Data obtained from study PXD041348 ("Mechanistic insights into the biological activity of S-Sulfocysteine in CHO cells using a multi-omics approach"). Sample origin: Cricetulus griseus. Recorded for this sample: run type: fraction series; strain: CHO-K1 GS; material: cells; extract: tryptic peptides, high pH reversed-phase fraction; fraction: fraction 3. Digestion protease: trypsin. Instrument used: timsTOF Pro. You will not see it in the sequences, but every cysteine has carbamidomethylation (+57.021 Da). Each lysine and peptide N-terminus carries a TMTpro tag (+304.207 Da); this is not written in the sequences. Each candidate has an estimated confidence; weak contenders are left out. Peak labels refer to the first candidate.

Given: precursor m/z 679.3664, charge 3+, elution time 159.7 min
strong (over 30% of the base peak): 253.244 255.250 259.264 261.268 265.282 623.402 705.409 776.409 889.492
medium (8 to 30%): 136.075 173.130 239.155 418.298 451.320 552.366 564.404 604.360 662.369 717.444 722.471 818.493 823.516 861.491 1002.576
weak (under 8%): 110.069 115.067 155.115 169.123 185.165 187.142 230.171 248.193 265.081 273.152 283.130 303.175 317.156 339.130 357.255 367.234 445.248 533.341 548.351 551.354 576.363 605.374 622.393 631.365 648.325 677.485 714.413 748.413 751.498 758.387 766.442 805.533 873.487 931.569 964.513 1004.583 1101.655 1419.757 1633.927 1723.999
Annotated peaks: {"y1": 451.320, "b3": 662.369, "b4": 776.409, "b5": 889.492, "b6": 1002.576, "a4": 748.413, "Imm-Y": 136.075}
Candidate: ELDNLLDAYM(+15.99)SK (good, 90%)
Elemental formula: C77[13C]14H148N16[15N]4O29S; Mass error: -0.9 ppm; Backbone bonds with an ion: 5 of 11; From protein: Uncharacterized protein C1orf77-like (I79_025662, G3INW7); Organism: Cricetulus griseus; Stretches of unproven order: E1-D3, D7-S11
Probable co-eluting peptide: GTIEILSDVQLIK (3+, m/z 679.75): y2 564.404, b3 576.363, y3 677.485, b4 705.409, b5 818.493